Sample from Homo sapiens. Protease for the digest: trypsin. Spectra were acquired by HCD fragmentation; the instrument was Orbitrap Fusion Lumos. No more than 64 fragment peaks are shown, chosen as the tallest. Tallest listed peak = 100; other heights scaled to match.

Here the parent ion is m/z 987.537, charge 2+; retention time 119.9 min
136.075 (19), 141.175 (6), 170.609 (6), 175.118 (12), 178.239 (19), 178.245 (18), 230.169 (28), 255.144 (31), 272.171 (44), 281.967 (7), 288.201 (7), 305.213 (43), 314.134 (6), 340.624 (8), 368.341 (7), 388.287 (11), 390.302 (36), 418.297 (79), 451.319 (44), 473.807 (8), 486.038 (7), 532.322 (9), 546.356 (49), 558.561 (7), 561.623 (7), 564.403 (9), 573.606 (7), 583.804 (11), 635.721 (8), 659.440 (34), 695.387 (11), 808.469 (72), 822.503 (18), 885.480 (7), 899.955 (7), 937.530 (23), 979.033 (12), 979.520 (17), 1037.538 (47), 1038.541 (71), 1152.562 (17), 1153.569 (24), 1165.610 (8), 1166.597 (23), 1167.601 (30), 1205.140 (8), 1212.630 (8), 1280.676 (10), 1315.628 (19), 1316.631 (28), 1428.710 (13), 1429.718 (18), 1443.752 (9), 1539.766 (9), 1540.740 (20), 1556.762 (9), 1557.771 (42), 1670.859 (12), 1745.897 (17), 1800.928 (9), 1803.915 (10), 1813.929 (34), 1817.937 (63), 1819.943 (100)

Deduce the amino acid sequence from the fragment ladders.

Neutral precursor mass: 1973.059 Da, from m/z 987.537 at charge 2+.

The y-ion series, read from the C-terminus, with a start of 19.018 (water plus a proton):
y1 175.118: +156.100 = R
y2 272.171: +97.053 = P
y4 532.322: +260.151 = maybe F + L/I; order not shown
y5 695.387: +163.065 = Y
y6 808.469: +113.082 = L/I
y8 1037.538: +229.069 = maybe D + N; order not shown
y9 1152.562: +115.024 = D
y10 1315.628: +163.066 = Y
y11 1428.710: +113.082 = L/I
y12 1556.762: +128.052 = Q
Difference between MH+ and the last y ion: 417.30 = L/I with the terminal +304.21

b ions read from the N-terminal end; the starting point is a proton (1.007):
b1 418.297: +417.290 = L/I with the terminal +304.21
b2 546.356: +128.059 = Q
b3 659.440: +113.084 = L/I
b4 822.503: +163.063 = Y
b5 937.530: +115.027 = D
b7 1166.597: +229.067 = maybe D + N; order not shown

Result: (tmtpro)-LQLYD[229.067 Da]LY[260.151 Da]PR, incomplete where a mass is shown. L = Leu or Ile.

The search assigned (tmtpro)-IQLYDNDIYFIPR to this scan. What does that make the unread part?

229.067 Da is ND, whose residues add up to 229.070.
260.151 Da is FI, whose residues add up to 260.152.
Calculated mass 1973.058 Da; observed 1973.059 Da.

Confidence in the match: confident
Interpreted peaks:
175.118 → y1
272.171 → y2
532.322 → y4
695.387 → y5
808.469 → y6
1037.538 → y8
1152.562 → y9
1315.628 → y10
1428.710 → y11
1556.762 → y12
418.297 → b1
546.356 → b2
659.440 → b3
822.503 → b4
937.530 → b5
1166.597 → b7
255.144 → y2-17
390.302 → a1
136.075 → immonium Y
305.213 → cleaved tag
1153.569 → y9 13C
1167.601 → b7 13C
1316.631 → y10 13C
1429.718 → y11 13C